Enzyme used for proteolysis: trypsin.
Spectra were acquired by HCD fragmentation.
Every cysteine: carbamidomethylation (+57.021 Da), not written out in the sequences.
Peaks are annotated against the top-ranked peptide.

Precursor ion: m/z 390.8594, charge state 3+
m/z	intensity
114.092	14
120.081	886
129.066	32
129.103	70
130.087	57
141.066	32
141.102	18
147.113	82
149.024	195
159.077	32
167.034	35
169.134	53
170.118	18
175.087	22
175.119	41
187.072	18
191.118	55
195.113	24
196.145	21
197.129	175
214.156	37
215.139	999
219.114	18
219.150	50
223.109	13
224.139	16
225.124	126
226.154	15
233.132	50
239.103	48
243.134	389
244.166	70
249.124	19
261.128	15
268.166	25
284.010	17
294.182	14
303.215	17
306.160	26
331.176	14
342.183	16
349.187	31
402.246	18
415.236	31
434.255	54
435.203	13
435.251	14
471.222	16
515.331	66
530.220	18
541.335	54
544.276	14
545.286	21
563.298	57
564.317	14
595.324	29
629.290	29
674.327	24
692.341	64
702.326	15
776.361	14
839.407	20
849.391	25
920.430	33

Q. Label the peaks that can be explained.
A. 147.11 -> y(1) | 303.22 -> y(2) | 434.26 -> y(3) | 563.30 -> y(4) | 692.34 -> y(5) | 839.41 -> y(6) | 261.13 -> b(2) | 129.10 -> y(1)-18 | 130.09 -> y(1)-17 | 545.29 -> y(4)-18 | 674.33 -> y(5)-18 | 197.13 -> b(2)-64 | 268.17 -> b(3)-64 | 415.24 -> b(4)-64 | 544.28 -> b(5)-64 | 233.13 -> a(2) | 120.08 -> imm. F

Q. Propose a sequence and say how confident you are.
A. M[+15.9949]LAFEEMRK - 99%

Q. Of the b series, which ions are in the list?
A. b2.

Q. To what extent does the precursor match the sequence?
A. The computed m/z is 390.8597; the error is therefore -0.8 ppm.